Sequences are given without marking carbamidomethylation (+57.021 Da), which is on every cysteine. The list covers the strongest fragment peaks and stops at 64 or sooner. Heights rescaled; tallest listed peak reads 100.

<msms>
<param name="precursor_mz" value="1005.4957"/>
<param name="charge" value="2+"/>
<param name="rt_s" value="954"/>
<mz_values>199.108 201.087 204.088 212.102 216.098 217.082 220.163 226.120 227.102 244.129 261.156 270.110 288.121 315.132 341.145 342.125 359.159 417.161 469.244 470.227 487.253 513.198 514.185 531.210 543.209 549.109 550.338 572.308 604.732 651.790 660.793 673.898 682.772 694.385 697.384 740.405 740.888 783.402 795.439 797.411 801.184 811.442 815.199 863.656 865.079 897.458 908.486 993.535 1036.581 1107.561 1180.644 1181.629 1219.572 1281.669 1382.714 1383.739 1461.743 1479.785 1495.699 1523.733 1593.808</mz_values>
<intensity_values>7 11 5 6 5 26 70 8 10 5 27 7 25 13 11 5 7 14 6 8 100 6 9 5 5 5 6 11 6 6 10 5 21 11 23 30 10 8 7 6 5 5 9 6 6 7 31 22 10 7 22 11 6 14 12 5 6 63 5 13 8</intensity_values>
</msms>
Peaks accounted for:
261.156 y2 +NK
487.253 y4 +PE
697.384 y6 +PL
811.442 y7 +N
908.486 y8 +P
1036.581 y9 +K
1180.644 y11 +GS
1281.669 y12 +T
1382.714 y13 +T
1479.785 y14 +P
740.405 y14^2+
1593.808 y15 +N
797.411 y15^2+
897.458 y17^2+ +AE
217.082 b2 +TD
288.121 b3 +A
417.161 b4 +E
531.210 b5 +N
1523.733 b15
244.129 y2-NH3
469.244 y4-H2O
470.227 y4-NH3
270.110 b3-H2O
513.198 b5-H2O
514.185 b5-NH3
199.108 int. PT
201.087 int. AE
212.102 int. NP
227.102 int. PE
315.132 int. AEN
341.145 int. ENP
572.308 int. PTTGSK
Proposed sequence: TDAENPTTGSKPNPLPENK, high, 99%
Calculated mass: 2008.9702 Da
Precursor error: +3.3 ppm
Cleavages seen: 13 of 18
Source protein: Merozoite surface protein 1 (msp1, M1VP75)
Location: 324-342
Organism: Plasmodium falciparum

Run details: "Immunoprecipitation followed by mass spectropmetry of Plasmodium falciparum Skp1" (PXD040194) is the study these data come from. Sample species: Plasmodium falciparum 3D7. Proteolysis: trypsin. Acquisition details: instrument Q Exactive HF, fragmentation HCD.